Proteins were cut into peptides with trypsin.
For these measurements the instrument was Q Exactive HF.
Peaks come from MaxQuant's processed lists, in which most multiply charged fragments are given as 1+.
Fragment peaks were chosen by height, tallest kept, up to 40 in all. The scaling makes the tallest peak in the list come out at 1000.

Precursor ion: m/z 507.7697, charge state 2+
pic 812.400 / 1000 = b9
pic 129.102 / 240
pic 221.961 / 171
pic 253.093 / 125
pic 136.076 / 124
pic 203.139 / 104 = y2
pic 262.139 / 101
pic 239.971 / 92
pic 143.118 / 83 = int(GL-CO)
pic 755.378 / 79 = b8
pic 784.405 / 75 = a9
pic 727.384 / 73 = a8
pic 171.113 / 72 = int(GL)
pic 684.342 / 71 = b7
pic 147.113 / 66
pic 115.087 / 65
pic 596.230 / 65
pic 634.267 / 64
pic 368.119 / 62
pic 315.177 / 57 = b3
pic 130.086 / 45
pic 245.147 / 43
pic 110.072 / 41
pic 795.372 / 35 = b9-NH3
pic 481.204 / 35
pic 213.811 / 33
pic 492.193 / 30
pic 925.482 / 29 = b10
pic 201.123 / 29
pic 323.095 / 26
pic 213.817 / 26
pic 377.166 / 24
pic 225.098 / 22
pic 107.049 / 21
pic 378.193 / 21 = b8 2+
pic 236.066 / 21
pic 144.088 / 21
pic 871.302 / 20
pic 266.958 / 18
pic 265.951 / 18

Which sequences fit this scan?
TGRPGTNAGLA (confidence 99%)

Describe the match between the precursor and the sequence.
The theoretical value, m/z 507.7700, yields a relative error of -0.6 ppm.

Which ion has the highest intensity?
Identity of m/z 812.400: b9 - the first 9 residues (TGRPGTNAG), charge 1+.

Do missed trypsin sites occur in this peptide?
Zero.